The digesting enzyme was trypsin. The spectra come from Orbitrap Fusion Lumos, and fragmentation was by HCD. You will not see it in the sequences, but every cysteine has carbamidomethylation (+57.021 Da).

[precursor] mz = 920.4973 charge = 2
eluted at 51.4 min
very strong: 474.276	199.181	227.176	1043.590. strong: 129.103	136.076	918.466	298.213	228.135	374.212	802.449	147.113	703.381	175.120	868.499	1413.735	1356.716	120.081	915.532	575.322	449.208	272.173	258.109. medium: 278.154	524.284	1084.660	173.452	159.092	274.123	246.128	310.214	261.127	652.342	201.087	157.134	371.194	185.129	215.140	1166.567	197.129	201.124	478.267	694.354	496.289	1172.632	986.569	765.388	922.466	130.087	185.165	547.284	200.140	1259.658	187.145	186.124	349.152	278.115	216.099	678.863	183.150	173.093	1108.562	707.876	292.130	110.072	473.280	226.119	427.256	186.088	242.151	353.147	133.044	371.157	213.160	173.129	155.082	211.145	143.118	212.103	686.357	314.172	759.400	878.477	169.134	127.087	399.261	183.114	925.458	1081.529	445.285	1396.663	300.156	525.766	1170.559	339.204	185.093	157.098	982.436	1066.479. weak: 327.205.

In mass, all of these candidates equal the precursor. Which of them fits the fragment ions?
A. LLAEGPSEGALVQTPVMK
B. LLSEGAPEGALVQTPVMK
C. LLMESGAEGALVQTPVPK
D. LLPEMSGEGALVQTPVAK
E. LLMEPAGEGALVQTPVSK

A
Matched fragment ions of the b and y series: 18 for A, 12 for B, 2 for C, 3 for D and 2 for E.

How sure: very strong
Fragment annotation:
  129.103 y_1-H2O
  130.087 y_1-NH3
  147.113 y_1
  199.181 a_2
  227.176 b_2
  242.151 int. GAL
  258.109 int. AEG
  261.127 y_2-NH3
  278.154 y_2
  298.213 b_3
  314.172 int. LAE
  371.157 int. EGPS
  371.194 int. LAEG
  399.261 a_4
  427.256 b_4
  474.276 y_4
  575.322 y_5
  678.863 y_13++
  686.357 y_6-NH3
  703.381 y_6
  802.449 y_7
  915.532 y_8
  925.458 b_10
  986.569 y_9
  1043.590 y_10
  1172.632 y_11
  1259.658 y_12
  1356.716 y_13
  1413.735 y_14